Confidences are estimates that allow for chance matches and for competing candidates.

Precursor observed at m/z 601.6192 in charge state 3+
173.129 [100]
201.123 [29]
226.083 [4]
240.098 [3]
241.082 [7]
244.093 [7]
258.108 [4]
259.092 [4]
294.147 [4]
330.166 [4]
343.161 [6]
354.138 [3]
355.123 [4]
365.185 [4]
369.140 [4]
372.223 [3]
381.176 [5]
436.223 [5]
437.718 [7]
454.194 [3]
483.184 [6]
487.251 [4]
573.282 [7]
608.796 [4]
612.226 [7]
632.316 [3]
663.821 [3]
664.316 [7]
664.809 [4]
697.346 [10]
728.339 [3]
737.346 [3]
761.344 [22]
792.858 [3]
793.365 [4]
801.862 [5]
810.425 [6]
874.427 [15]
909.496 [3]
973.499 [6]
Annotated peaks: y2 at 294.147, y3 at 365.185, y4 at 436.223, y5 at 573.282, y7 at 761.344, y7²⁺ at 381.176, y8 at 874.427, y8²⁺ at 437.718, y9 at 973.499, y9²⁺ at 487.251, y11²⁺ at 608.796, y13²⁺ at 737.346, y14²⁺ at 801.862, b2 at 201.123, b3 at 330.166, y4-CH4SO at 372.223, y7-CH4SO at 697.346, y8-CH4SO at 810.425, y9-CH4SO at 909.496, y12-H2O²⁺ at 663.821, y12-NH3²⁺ at 664.316, y13-H2O²⁺ at 728.339, y14-H2O²⁺ at 792.858, a2 at 173.129, int. NE-H2O at 226.083, int. EQ-H2O at 240.098, int. EE-H2O at 241.082, int. NE at 244.093, int. EQ at 258.108, int. EE at 259.092, int. NEV at 343.161, y14-H2O²⁺ 13C at 793.365
Candidate: SLEEQNEVIGMHAAM(+15.99)K
Match probability: 99%
Protein: Protein adenylyltransferase FICD (FICD, Q9BVA6)
Location: 257-272
Species: Homo sapiens

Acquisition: Species sampled: Homo sapiens. Sample conditions: method: LC-MS/MS Q Exactive. Peptides were produced with trypsin as the protease. Fragmentation was carried out by HCD.